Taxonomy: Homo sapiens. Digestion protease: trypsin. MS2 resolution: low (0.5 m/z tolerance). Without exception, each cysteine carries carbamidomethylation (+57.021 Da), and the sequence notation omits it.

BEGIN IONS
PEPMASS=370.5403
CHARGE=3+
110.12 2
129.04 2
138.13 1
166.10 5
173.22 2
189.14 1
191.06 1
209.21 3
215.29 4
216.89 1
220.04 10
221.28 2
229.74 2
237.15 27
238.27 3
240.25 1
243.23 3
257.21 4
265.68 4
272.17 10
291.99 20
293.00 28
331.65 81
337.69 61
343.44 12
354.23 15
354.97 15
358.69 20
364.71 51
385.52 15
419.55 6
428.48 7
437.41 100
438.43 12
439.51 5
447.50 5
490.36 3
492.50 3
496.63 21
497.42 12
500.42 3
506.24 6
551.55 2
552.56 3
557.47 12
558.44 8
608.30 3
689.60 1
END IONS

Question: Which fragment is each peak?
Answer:
y2 +PR	272.17
y3 +L	385.52
y4 +D	500.42
y5 +G	557.47
y6(2+) +K	343.44
y8(2+) +TS	437.41
y8(3+)	291.99
y9(3+) +H	337.69
b2 +VH	237.15
b7-H2O(2+)	354.23
a2	209.21
prec-H2O(3+)	364.71
H immonium	110.12

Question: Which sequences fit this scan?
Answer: VHTSKGDLPR (prob. 0.99)

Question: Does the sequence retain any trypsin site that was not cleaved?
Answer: Count: 1. Location: after K5.